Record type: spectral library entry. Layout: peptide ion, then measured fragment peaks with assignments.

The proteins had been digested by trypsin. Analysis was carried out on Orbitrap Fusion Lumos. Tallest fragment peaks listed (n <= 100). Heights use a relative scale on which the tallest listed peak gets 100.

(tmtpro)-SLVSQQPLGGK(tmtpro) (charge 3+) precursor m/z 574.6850
211.1434	7	internal PL
216.0973	14	internal SQ
226.8146	8	?
226.8305	5	?
230.1695	8	?
233.1237	4	?
239.1132	3	?
240.0977	3	?
257.1242	3	internal QQ
268.1654	4	internal PLG
302.7024	5	?
305.2134	13	cleaved tag
327.1284	9	?
337.2126	6	?
346.2173	6	?
381.7346	4	?
382.2345	9	?
388.2529	13	y5++
388.2879	9	?
392.2458	15	b1
401.2428	4	?
438.7779	3	?
443.2767	5	?
450.3175	7	?
451.3198	35	y1
452.2830	3	y6++
468.2757	8	?
474.2767	4	?
477.3338	7	a2
487.3188	6	b2-H2O
505.3296	67	b2
508.3399	23	y2
522.3553	13	?
556.2919	7	?
565.3615	100	y3
576.4018	9	a3
591.3784	13	?
604.3977	81	b3
609.3876	5	?
619.3740	4	?
653.3380	19	?
654.3410	60	?
673.4189	18	b4-H2O
678.4450	28	y4
691.4286	31	b4
708.4576	8	?
757.3893	7	?
762.4598	4	?
763.4628	12	?
774.4924	3	?
775.4973	53	y5
784.3783	17	?
785.3812	38	?
791.4925	4	a5
801.4785	10	b5-H2O
819.4868	21	b5
836.5139	8	?
870.4710	3	?
876.5479	2	?
886.5311	4	y6-NH3
897.4598	6	?
898.4652	11	?
903.5585	2	y6
919.5495	3	a6
930.5139	2	b6-NH3
947.5462	19	b6
968.4960	2	?
969.4929	3	?
987.5728	2	?
992.5879	2	?
1069.5485	5	?
1070.5485	8	?
1399.7095	2	?
Confidence: 99%

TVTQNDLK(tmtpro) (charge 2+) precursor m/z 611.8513
119.0814	12	?
173.1282	34	a2
201.1230	25	b2
212.1029	4	internal TQ-H2O
226.8217	19	?
230.1131	28	internal TQ
230.1695	5	?
239.0947	4	?
243.1087	3	internal QN
284.1597	4	b3-H2O
285.0096	4	?
299.0617	4	?
302.1711	5	b3
305.2139	5	cleaved tag
327.1296	4	?
341.1076	6	?
344.1562	5	internal TQN
355.0695	8	?
357.0669	13	?
358.1356	4	internal QND
381.1045	4	?
388.2881	8	?
426.1984	4	?
441.1721	3	?
442.1569	4	?
443.7507	3	?
451.3195	100	y1
452.2638	15	y5-H2O++
459.1825	7	internal TQND
460.2860	5	?
461.3042	3	?
503.2809	3	y6-NH3++
509.2326	1	?
510.2216	2	?
526.2634	1	b5-H2O
527.2457	3	b5-NH3
537.2290	2	?
544.2700	1	b5
563.4005	1	?
564.4034	54	y2
602.8429	1	p-H2O++
624.2635	2	?
644.3976	2	?
661.4190	3	y3-H2O
679.4303	32	y3
715.4357	1	?
733.3831	2	?
745.2918	2	?
764.3755	4	?
775.4640	2	y4-H2O
776.4468	10	y4-NH3
793.4729	55	y4
804.4480	2	?
887.4836	1	?
903.5209	2	y5-H2O
904.5065	13	y5-NH3
921.5298	7	y5
932.4960	2	?
969.5320	2	?
974.4939	1	?
1005.5578	1	y6-NH3
1022.5797	9	y6
1062.5197	4	?
1064.5165	3	?
1066.5411	2	?
Confidence: 99%

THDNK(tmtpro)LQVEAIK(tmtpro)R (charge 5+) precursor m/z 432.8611
110.0712	7	imm. H
175.1189	8	y1
195.0875	5	?
208.9528	8	?
210.9500	9	?
211.1184	3	a2
222.0871	3	?
226.8217	26	?
230.1702	2	?
239.1136	22	b2
259.7022	2	?
267.9388	2	?
288.1010	2	?
304.2134	5	y2++
305.2137	26	cleaved tag
344.1820	6	?
354.1392	9	b3
361.0261	4	?
363.0233	9	?
376.1814	6	?
388.2877	25	?
396.2745	24	y4++
400.2224	13	?
416.2570	12	?
436.7484	15	?
450.7465	100	b5++
451.7910	9	y5-H2O++
460.7958	45	y5++
468.1826	9	b4
507.2881	23	b6++
510.3295	55	y6++
565.3530	6	y7-H2O++
565.8463	30	y7-NH3++
571.3168	9	b7++
574.3596	27	y7++
604.3199	8	?
613.3827	2	?
630.4050	4	?
631.4028	4	?
634.3834	4	?
660.4374	2	internal NK(tmtpro)L
662.3794	18	internal DNK(tmtpro)
668.3173	5	?
687.3547	9	?
706.4595	2	?
725.3401	2	?
742.4298	2	?
751.3561	8	?
759.4478	7	?
763.4543	2	?
765.4596	3	?
775.4629	5	internal DNK(tmtpro)L
858.5181	8	?
864.5356	3	?
865.5339	5	?
969.5533	5	?
970.5487	5	?
975.5677	3	?
986.5707	3	?
987.5746	3	?
1321.5377	2	?
Confidence: 99%